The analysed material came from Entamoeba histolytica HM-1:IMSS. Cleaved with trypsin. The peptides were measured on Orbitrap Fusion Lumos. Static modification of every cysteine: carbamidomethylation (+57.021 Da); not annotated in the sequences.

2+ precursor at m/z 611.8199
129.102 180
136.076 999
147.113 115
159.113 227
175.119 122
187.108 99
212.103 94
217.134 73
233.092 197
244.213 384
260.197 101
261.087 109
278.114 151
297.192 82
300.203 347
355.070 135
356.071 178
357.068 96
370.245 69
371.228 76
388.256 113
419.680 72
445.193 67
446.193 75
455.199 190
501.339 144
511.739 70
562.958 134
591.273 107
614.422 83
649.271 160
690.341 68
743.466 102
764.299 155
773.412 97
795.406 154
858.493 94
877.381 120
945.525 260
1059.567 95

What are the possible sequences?
YNSDEIIQLK
P(correct): 99%

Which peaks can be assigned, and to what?
m/z 129.102: y1-18
m/z 136.076: imm(Y)
m/z 147.113: y1
m/z 260.197: y2
m/z 261.087: b2-17
m/z 278.114: b2
m/z 370.245: y3-18
m/z 371.228: y3-17
m/z 388.256: y3
m/z 445.193: int. SDEI
m/z 501.339: y4
m/z 614.422: y5
m/z 743.466: y6
m/z 858.493: y7
m/z 945.525: y8
m/z 1059.567: y9

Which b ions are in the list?
b2.

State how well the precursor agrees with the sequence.
Calculated m/z 611.8193 implies an error of +0.9 ppm.